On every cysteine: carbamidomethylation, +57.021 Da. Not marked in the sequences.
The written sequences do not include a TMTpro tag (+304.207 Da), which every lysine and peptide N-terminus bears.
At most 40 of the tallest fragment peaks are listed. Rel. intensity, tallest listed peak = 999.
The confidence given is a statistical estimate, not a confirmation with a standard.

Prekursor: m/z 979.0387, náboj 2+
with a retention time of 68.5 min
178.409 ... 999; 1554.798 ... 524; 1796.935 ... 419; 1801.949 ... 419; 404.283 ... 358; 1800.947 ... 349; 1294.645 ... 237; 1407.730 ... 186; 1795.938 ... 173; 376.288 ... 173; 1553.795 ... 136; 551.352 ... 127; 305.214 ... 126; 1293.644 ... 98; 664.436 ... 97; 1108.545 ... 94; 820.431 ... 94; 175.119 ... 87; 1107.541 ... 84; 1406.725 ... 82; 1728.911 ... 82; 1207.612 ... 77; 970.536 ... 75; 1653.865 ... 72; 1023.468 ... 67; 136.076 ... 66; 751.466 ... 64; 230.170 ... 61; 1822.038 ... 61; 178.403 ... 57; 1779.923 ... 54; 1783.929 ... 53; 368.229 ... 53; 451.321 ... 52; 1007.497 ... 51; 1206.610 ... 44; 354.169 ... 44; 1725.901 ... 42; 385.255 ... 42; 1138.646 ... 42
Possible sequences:
1. VFLSVTGEQYGSPIR [0.99]
Mods: only the fixed ones | Monoisotopic mass: 1956.0641 Da | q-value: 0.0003 | Protein: Stromal cell-derived factor 2-like protein 1 (SDF2L1, Q9HCN8) | Protein positions: 169-183 | Order not shown by the fragments: T6-E8, Q9-S12, P13-I14
What each peak is:
175.119 → y1
385.255 → y3
820.431 → y7
1107.541 → y10
1206.610 → y11
1293.644 → y12
1406.725 → y13
1553.795 → y14
404.283 → b1
551.352 → b2
664.436 → b3
751.466 → b4
368.229 → y3-NH3
1554.798 → b12-H2O
376.288 → a1
136.076 → immonium Y
305.214 → cleaved tag
1108.545 → y10+i

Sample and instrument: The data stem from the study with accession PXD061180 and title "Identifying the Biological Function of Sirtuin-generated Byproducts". Origin (species): Homo sapiens. Conditions of this sample: strain: HCT116; material: cell lysate; extract: soluble fraction after 48-58 °C heat gradient; multiplexed treatments: water control, O-acetyl-ADP-ribose, ADP-ribose, nicotinamide, NAD, AMP (1 mM each). The protein sample was treated with trypsin for digestion. Fragmentation by HCD; spectra measured on Orbitrap Fusion Lumos.